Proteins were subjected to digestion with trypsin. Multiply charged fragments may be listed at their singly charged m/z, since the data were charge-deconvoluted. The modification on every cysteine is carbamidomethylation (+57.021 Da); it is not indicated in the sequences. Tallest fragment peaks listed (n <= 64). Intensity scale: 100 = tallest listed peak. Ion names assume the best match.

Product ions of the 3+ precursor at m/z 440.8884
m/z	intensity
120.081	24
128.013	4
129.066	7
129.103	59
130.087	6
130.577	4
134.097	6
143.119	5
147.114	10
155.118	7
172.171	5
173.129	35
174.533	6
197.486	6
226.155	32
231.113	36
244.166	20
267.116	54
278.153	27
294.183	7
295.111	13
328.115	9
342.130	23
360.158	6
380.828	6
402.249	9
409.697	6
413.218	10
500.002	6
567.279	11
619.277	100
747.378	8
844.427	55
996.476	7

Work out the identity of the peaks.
{"y1": 147.11, "y2": 278.15, "y5": 619.28, "y6": 747.38, "y7": 844.43, "y1-H2O": 129.10, "y1-NH3": 130.09, "b3-H2O": 360.16, "int. PED": 342.13, "int. PKPED": 567.28, "F immonium": 120.08}

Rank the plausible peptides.
EFTVPKPEDMK
Match probability: 99%

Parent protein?
RNA (guanine-9-)-methyltransferase domain-containing protein 1 (LOC113501930, A0A7E5WF67, Trichoplusia ni), residues 134 to 144.

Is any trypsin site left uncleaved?
Count: 0.

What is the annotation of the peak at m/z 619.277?
The signal at m/z 619.277 is annotated y5: the last 5 residues (PEDMK), charge 1+.

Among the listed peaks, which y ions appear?
y1, y2, y5, y6 and y7.